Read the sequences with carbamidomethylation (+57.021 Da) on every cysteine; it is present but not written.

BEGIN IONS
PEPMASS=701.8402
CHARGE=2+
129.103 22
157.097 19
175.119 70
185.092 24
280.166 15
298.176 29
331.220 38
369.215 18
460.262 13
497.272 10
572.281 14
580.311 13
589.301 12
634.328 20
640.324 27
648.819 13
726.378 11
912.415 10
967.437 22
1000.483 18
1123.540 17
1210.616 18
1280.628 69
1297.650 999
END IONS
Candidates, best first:
1. WLQQEEEERR: highly likely
Mods: none
Elemental formula: C59H91N19O21
Mass error: +1.5 ppm
Taxon: Mus musculus
Neutral mass: 1401.666 Da
Stretches of unproven order: W1-E6
Interpreted peaks:
  175.119 y1+
  331.220 y2+
  572.281 y4-NH3+
  460.262 y3+
  589.301 y4+

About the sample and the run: Sample organism: Mus musculus. Sample conditions: strain: NOD; material: pancreatic islets. The proteins were cleaved with trypsin. The data come from timsTOF. Fragments with a clear isotope pattern were recalculated as singly charged ions.